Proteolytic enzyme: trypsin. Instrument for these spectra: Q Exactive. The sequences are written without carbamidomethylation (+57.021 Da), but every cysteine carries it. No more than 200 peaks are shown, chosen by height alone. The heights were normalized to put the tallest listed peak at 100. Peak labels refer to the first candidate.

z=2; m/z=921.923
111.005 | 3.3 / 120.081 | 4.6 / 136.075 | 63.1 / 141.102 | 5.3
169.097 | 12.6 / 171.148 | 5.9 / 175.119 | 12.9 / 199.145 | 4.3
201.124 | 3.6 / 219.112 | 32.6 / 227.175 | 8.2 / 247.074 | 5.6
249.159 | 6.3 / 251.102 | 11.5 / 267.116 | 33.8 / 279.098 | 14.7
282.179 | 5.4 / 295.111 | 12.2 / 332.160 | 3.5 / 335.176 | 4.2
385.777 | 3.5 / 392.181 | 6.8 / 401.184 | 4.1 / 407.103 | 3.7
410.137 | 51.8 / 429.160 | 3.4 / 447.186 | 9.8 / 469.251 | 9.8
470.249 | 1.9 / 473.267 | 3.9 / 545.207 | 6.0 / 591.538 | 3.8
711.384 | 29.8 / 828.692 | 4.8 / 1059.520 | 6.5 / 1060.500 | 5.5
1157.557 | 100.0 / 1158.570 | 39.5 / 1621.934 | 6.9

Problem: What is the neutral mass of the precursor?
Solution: Result 1841.831 Da; calc: (m/z − 1.00728) × 2.

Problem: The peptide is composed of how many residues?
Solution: 14 amino acid residues.

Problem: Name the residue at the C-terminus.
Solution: It is arginine (R).

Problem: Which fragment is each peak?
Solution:
imm(F): 120.081
imm(Y): 136.075
internal PA-CO: 141.102
internal PA: 169.097
y1: 175.119
internal MD: 247.074
internal DY-CO: 251.102
a2: 267.116
internal DY: 279.098
internal LPA: 282.179
b2: 295.111
internal PAY: 332.160
internal DYL: 392.181
b3: 410.137
internal PAYD: 447.186
y3: 469.251
y5: 711.384
y8: 1060.500
y9: 1157.557
y9 iso1: 1158.570

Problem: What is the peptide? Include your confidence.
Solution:
1. YMDYLPAYDLEFFR, very high

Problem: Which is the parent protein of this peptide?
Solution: Glutaconyl-CoA decarboxylase subunit alpha (HMPREF9195_01433, A0AA87TER5, Treponema medium), residues 281 to 294.

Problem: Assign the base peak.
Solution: Ion y9 is the peak at m/z 1157.557: the last 9 residues (PAYDLEFFR), charge 1+.

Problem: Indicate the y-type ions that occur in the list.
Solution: y1, y3, y5, y8 and y9.

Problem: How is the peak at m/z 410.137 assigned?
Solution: At m/z 410.137 the ion is b3, which denotes the first 3 residues (YMD), charge 1+.